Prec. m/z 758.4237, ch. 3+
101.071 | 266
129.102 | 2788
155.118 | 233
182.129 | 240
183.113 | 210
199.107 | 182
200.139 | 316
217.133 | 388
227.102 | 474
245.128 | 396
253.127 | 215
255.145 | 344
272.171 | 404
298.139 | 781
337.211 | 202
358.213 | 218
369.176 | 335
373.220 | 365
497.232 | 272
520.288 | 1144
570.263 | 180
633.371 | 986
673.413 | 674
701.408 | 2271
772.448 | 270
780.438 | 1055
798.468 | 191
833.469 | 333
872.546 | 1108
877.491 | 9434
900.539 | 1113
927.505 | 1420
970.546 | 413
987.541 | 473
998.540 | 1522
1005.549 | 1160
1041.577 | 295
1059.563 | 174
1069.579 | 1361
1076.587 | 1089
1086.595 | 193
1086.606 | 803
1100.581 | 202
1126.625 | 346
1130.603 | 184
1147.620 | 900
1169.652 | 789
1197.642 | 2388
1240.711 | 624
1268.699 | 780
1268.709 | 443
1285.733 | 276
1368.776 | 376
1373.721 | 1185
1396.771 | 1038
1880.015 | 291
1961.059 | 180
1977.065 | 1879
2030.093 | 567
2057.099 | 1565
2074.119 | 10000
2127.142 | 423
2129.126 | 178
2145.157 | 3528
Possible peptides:
* KAPPRPGPVPEAAQPFLFTPR | firm, 99%
Modified residues: none | Elemental formula: C107H165N29O26 | Precursor error: +0.5 ppm | Share of listed intensity explained: 71% | Bonds covered: 14 of 20 | Neutral mass: 2272.249 Da | Order not shown by the fragments: R5-V9, P10-E11, P20-R21
Peak annotations: 101.071 [Imm-Q], 182.129 [b2-H2O], 183.113 [b2-NH3], 199.107 [int TP], 200.139 [b2], 217.133 [int PF-CO], 227.102 [int PE], 245.128 [int PF], 255.145 [y2-NH3], 272.171 [y2], 298.139 [int PEA], 358.213 [int PFL], 369.176 [int PEAA], 373.220 [y3], 497.232 [int PEAAQ], 520.288 [y4], 633.371 [y5], 780.438 [y6], 872.546 [a9], 877.491 [y7], 900.539 [b9], 987.541 [y8-H2O], 1005.549 [y8], 1059.563 [y9-NH3], 1076.587 [y9], 1126.625 [b11], 1130.603 [y10-NH3], 1147.620 [y10], 1240.711 [a13], 1268.709 [b13], 1368.776 [a14], 1373.721 [y12], 1396.771 [b14], 1880.015 [y17], 1977.065 [y18], 2057.099 [y19-NH3], 2074.119 [y19], 2127.142 [y20-H2O], 2145.157 [y20]

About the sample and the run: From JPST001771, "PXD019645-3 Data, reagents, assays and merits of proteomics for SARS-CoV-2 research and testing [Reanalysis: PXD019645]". Sample details: material: cells. Proteolysis was carried out with trypsin. Analysis was carried out on Orbitrap Fusion Lumos.